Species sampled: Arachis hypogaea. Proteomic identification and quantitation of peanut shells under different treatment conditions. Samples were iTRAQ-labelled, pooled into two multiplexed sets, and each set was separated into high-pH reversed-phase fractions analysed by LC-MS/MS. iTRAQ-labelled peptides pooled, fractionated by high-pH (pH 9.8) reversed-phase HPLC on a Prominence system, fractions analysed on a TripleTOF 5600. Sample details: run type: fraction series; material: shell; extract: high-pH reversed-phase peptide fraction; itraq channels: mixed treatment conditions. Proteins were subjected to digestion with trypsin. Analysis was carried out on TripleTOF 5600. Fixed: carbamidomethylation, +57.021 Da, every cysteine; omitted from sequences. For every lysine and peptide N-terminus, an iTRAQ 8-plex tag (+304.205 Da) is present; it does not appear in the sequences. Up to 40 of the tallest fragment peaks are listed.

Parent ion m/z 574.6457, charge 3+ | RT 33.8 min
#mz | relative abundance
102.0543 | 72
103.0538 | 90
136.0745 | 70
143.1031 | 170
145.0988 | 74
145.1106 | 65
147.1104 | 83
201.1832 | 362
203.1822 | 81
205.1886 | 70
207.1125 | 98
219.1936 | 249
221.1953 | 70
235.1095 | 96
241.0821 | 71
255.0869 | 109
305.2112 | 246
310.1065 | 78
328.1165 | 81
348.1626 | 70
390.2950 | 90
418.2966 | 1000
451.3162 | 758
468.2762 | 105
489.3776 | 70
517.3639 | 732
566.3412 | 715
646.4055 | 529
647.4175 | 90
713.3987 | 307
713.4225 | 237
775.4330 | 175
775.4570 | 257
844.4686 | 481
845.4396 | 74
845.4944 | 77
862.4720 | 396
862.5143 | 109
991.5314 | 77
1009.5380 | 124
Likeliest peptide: LVEESFFDK
Confidence: high
Modified residues: only the fixed ones
Molecular formula: C66[13C]14H124N16[15N]2O23
Backbone bonds with an ion: 8 of 8
Residues whose order the peaks leave open: none
Interpreted peaks:
immonium E	102.0543
internal SF-CO	207.1125
internal SF	235.1095
tag ion	305.2112
a1	390.2950
b1	418.2966
y1	451.3162
a2	489.3776
b2	517.3639
y2	566.3412
b3	646.4055
b3 13C	647.4175
y3	713.4225
b4	775.4570
b5-H2O	844.4686
b5	862.4720
b6-H2O	991.5314
b6	1009.5380